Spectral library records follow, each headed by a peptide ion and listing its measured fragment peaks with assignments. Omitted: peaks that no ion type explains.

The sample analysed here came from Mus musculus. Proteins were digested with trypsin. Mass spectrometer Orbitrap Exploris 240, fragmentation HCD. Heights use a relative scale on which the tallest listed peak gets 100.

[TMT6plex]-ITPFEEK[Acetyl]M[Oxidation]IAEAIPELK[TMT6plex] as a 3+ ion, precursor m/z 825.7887
157.131	2	internal IA-CO
185.126	2	internal IA
199.104	5	internal TP
201.084	5	internal AE
227.099	6	internal PE
230.166	9	whole tag
233.128	5	internal M[Oxidation]I-CO
261.123	3	internal M[Oxidation]I
272.120	4	internal AEA
282.140	2	internal EK[Acetyl]-H2O
300.150	4	internal EK[Acetyl]
314.166	2	internal IAE
315.254	1	a1
318.143	3	internal K[Acetyl]M[Oxidation]
332.159	3	internal M[Oxidation]IA
343.249	5	b1
358.226	5	y4++
376.270	16	y1
444.295	14	b2
447.184	2	internal EK[Acetyl]M[Oxidation]
489.352	20	y2
549.796	2	b7-H2O++
558.802	14	b7++
600.382	2	y3-H2O
618.393	9	y3
623.312	3	b8-H2O++
632.318	9	b8++
660.419	2	a4
673.307	2	internal PFEEK[Acetyl]
688.411	15	b4
697.435	2	y4-H2O
715.443	100	y4
789.458	3	a5
817.452	20	b5
820.339	2	internal PFEEK[Acetyl]M[Oxidation]
828.525	8	y5
899.561	4	y6
918.498	3	a6
928.485	1	b6-H2O
946.493	21	b6
1028.599	3	y7
1088.600	3	a7
1098.584	5	b7-H2O
1099.638	2	y8
1116.594	19	b7
1199.630	5	b8-CH4SO
1263.626	9	b8
Match confidence: very likely, 90%